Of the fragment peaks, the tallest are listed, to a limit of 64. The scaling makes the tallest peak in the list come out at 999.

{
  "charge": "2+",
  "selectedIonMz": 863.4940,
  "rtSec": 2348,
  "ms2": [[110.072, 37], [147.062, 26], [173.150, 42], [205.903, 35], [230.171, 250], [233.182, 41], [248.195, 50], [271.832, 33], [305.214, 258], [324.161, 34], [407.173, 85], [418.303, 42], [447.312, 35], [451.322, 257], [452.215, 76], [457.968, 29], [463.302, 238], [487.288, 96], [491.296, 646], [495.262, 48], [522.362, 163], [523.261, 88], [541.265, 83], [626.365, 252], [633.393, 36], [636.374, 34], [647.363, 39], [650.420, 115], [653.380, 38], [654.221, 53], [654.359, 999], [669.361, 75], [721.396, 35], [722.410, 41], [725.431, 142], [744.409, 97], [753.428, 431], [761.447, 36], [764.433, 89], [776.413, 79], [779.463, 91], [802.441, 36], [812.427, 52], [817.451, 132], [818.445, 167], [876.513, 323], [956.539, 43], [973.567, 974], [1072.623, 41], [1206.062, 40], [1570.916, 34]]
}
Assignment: (tmtpro)-WYVPPEQAK(tmtpro), 90%
Elemental formula: C70[13C]14H126N14[15N]4O20
Matched intensity: 72%
Bond coverage: 8 of 8
Protein: Arf-GAP domain and FG repeat-containing protein 1 (Agfg1, Q8K2K6)
Position in protein: 126-134
Stretches of unproven order: none
Annotated peaks:
| m/z | ion |
|---|---|
| 654.359 | b2 |
| 973.567 | y6 |
| 491.296 | b1 |
| 753.428 | b3 |
| 876.513 | y5 |
| 305.214 | tag ion |
| 451.322 | y1 |
| 626.365 | a2 |
| 463.302 | a1 |
| 522.362 | y2 |
| 725.431 | a3 |
| 650.420 | y3 |
| 487.288 | y6++ |
| 779.463 | y4 |
| 452.215 | internal PPEQ |
| 956.539 | y6-NH3 |
| 1072.623 | y7 |
| 633.393 | y3-NH3 |
| 761.447 | y4-H2O |

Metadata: Derived from Mus musculus. Conditions of this sample: material: medial prefrontal cortex. Proteins were proteolysed with trypsin. Measured on Orbitrap Fusion Lumos.